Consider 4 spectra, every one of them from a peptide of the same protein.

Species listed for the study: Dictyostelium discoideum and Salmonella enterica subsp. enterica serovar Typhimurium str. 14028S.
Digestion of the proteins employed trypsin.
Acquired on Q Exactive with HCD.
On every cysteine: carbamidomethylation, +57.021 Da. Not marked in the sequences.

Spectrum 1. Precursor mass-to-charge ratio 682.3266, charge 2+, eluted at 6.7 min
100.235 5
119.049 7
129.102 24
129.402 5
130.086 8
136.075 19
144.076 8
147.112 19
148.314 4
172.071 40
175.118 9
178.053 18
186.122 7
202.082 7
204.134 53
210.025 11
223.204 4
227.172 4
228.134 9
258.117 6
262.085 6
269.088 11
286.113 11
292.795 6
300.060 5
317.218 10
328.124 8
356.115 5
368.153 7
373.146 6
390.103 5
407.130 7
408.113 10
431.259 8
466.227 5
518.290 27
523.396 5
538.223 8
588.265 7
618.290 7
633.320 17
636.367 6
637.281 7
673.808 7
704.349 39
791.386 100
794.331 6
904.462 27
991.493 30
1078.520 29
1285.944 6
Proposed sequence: NGNSSLSADSNIGK (confidence 99%)
Matched peaks: 129.102 y_1-H2O, 130.086 y_1-NH3, 144.076 a_2, 147.112 y_1, 172.071 b_2, 186.122 y_2-H2O, 202.082 internal-NS, 204.134 y_2, 228.134 internal-NI, 258.117 a_3, 269.088 b_3-NH3, 286.113 b_3, 317.218 y_3, 356.115 b_4-NH3, 373.146 b_4, 431.259 y_4, 518.290 y_5, 633.320 y_6, 673.808 p-NH3 2+, 704.349 y_7, 791.386 y_8, 904.462 y_9, 991.493 y_10, 1078.520 y_11

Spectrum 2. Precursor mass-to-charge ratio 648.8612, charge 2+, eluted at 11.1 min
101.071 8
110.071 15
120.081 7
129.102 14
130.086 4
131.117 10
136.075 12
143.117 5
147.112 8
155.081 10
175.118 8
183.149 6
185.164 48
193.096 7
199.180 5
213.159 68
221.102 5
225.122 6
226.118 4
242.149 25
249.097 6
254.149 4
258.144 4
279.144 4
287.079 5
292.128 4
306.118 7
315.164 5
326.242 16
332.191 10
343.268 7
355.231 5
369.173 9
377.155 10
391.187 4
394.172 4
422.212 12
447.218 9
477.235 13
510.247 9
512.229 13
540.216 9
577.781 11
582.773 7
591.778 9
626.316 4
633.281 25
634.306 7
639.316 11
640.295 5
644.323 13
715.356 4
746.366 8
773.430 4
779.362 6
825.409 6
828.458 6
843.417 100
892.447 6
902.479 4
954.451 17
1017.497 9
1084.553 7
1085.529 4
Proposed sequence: VLLQPIGEDQGK (confidence 99%)
Matched peaks: 101.071 imm Q, 129.102 y_1-H2O, 130.086 y_1-NH3, 147.112 y_1, 185.164 a_2, 213.159 b_2, 226.118 internal-QP, 242.149 internal-LQ, 315.164 y_3-NH3, 326.242 b_3, 332.191 y_3, 355.231 internal-LLQ, 422.212 y_8 2+, 447.218 y_4, 477.235 y_9-H2O 2+, 633.281 y_6, 640.295 internal-PIGEDQ, 746.366 y_7, 825.409 y_8-H2O, 843.417 y_8, 954.451 y_9-NH3, 1084.553 y_10

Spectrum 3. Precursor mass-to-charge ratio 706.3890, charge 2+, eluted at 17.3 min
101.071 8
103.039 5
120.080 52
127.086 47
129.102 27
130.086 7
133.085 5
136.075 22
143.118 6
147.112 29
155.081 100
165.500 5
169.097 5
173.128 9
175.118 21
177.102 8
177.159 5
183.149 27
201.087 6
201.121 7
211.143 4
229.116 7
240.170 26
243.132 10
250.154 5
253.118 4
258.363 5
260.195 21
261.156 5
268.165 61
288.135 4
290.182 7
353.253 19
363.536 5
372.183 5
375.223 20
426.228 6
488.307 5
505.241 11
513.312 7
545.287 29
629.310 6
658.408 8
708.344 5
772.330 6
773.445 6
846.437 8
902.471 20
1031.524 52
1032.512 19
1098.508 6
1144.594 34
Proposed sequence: GPIIEEDGLIDLK (confidence 99%)
Matched peaks: 127.086 a_2, 129.102 y_1-H2O, 130.086 y_1-NH3, 147.112 y_1, 155.081 b_2, 183.149 internal-PI-CO, 201.121 internal-ID-CO, 211.143 internal-PI, 229.116 internal-ID, 240.170 a_3, 243.132 internal-IE, 250.154 b_3-H2O, 260.195 y_2, 268.165 b_3, 375.223 y_3, 488.307 y_4, 658.408 y_6, 773.445 y_7, 902.471 y_8, 1031.524 y_9, 1144.594 y_10

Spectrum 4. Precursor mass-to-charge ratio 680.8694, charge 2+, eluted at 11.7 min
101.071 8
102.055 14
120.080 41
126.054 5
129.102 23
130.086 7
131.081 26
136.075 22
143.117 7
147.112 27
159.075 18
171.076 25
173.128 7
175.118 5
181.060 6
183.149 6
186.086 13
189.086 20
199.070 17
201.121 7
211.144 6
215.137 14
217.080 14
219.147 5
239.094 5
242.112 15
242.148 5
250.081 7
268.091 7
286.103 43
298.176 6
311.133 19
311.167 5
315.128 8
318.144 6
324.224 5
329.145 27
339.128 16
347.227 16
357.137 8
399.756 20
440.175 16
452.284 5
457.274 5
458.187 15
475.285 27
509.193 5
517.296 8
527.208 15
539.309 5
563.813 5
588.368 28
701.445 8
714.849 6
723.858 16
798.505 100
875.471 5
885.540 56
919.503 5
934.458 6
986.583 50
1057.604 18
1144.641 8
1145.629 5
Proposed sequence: ESSATSPIIQSLK (confidence 99%)
Matched peaks: 101.071 imm Q, 102.055 a_1, 129.102 y_1-H2O, 130.086 y_1-NH3, 131.081 internal-SA-CO, 147.112 y_1, 159.075 internal-SA, 173.128 internal-SL-CO, 183.149 internal-PI-CO, 189.086 a_2, 199.070 b_2-H2O, 201.121 internal-SL, 211.144 internal-PI, 217.080 b_2, 242.148 internal-IQ, 286.103 b_3-H2O, 298.176 internal-SPI, 324.224 internal-PII, 347.227 y_3, 357.137 b_4-H2O, 399.756 y_7 2+, 452.284 internal-PIIQ, 457.274 y_4-H2O, 458.187 b_5-H2O, 475.285 y_4, 588.368 y_5, 701.445 y_6, 798.505 y_7, 885.540 y_8, 986.583 y_9, 1144.641 y_11

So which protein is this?
Uncharacterized protein (DDB_G0291175, Q54F09, Dictyostelium discoideum).

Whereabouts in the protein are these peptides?
VLLQPIGEDQGK (206-217), NGNSSLSADSNIGK (448-461), GPIIEEDGLIDLK (560-572), ESSATSPIIQSLK (902-914).

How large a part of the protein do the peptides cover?
Coverage = 52/1033 residues = 5%.